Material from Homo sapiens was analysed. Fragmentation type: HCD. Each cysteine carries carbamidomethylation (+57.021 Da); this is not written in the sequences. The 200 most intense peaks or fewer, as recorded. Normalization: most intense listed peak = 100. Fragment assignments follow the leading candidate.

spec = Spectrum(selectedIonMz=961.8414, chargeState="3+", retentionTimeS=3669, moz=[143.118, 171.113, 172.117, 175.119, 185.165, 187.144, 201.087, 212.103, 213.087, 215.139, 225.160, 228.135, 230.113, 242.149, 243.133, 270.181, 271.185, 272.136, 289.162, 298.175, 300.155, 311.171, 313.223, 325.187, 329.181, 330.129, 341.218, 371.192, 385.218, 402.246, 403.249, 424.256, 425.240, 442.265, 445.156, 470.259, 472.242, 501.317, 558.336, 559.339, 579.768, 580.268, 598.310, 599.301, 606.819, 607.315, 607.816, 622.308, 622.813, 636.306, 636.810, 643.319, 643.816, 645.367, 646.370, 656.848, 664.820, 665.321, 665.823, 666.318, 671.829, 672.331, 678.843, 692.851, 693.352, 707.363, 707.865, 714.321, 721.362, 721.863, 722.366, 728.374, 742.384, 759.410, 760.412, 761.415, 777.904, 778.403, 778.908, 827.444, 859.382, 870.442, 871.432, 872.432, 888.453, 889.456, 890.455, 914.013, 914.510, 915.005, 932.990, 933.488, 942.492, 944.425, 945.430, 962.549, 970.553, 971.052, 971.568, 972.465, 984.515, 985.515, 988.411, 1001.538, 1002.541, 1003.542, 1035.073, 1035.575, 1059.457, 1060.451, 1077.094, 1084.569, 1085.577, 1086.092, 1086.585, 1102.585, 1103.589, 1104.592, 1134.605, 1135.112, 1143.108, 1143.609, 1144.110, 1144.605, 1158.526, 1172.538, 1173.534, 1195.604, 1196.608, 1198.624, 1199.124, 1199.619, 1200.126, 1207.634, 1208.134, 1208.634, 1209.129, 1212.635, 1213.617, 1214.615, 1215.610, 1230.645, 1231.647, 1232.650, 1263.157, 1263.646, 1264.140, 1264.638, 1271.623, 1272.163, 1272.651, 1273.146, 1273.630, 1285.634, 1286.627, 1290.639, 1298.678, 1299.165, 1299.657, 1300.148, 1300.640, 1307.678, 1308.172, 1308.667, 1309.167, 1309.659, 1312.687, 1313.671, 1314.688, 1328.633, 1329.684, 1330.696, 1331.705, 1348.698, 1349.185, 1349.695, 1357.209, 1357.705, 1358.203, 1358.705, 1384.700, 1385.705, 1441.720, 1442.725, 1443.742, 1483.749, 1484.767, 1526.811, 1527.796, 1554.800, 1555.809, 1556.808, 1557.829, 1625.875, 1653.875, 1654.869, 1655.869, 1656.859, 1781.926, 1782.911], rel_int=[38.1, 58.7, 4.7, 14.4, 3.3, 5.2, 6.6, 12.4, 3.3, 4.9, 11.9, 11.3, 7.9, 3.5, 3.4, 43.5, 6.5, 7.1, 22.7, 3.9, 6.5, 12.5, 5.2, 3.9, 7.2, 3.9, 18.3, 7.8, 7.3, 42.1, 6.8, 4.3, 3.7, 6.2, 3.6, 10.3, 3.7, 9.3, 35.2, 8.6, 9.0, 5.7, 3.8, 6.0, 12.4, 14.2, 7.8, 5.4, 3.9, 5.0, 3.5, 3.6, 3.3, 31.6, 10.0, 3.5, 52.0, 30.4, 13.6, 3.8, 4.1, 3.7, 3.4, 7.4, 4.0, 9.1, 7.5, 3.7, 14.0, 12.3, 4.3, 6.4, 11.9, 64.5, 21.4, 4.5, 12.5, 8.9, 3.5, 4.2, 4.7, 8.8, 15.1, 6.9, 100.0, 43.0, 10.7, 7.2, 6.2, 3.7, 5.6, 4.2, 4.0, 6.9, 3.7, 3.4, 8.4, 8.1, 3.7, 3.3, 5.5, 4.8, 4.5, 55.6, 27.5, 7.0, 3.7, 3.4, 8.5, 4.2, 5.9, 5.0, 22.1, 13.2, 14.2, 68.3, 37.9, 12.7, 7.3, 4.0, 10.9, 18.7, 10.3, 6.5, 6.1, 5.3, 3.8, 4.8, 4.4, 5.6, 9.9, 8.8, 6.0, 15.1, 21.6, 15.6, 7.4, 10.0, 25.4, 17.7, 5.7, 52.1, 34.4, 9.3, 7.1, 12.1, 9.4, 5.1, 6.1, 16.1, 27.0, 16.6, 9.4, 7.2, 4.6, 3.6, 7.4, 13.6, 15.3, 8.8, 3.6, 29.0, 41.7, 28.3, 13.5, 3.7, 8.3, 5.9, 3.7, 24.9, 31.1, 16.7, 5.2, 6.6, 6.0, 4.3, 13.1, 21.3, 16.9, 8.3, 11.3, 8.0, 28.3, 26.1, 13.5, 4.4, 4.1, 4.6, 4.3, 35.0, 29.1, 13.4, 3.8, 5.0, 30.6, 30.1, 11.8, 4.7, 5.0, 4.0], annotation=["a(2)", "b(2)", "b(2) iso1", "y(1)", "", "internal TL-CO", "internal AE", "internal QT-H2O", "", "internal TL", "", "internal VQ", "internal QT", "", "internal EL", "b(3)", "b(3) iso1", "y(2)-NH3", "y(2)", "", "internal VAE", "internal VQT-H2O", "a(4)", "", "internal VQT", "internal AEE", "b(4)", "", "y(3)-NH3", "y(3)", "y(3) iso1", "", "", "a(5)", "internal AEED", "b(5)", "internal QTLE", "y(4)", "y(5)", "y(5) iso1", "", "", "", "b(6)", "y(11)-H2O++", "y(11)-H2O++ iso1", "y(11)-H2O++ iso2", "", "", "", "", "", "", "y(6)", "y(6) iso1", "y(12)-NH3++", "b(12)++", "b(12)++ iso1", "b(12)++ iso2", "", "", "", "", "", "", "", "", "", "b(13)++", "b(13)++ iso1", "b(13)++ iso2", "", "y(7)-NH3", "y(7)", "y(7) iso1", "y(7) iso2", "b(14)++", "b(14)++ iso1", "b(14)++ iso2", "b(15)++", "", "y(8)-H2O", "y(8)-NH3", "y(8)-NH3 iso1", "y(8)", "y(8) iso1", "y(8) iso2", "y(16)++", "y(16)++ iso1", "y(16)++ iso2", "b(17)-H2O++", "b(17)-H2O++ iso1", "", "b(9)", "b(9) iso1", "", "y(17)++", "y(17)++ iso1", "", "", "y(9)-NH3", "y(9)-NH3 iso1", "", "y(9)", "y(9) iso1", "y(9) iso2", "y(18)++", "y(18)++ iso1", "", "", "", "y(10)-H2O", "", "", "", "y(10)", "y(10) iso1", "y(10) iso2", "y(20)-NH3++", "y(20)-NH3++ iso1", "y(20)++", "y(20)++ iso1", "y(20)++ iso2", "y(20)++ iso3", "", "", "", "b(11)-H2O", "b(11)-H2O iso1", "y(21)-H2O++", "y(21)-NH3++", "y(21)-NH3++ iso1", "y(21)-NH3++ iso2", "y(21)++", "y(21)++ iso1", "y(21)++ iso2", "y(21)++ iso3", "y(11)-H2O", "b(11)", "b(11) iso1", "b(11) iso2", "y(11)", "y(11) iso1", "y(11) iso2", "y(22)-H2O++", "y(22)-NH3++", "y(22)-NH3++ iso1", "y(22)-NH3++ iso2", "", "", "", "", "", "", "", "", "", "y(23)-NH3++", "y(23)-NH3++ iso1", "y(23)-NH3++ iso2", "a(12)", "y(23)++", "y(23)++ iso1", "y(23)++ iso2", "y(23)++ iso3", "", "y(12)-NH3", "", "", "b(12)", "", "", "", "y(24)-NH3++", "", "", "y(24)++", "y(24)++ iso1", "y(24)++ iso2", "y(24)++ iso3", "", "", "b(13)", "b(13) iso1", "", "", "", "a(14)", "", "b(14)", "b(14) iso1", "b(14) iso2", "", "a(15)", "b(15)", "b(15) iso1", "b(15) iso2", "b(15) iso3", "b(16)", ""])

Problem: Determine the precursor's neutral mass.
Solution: The value is 2882.502 Da, the product of (m/z − 1.00728) and 3.

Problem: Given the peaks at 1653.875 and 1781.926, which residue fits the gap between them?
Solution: The distance between the peaks is 128.051, which fits the residue mass of glutamine (Q), 128.059.

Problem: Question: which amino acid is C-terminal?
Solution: Arginine (R)

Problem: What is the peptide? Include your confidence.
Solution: AVVAEEDTELRDLLVQTLENSGVLNR
Estimated confidence: high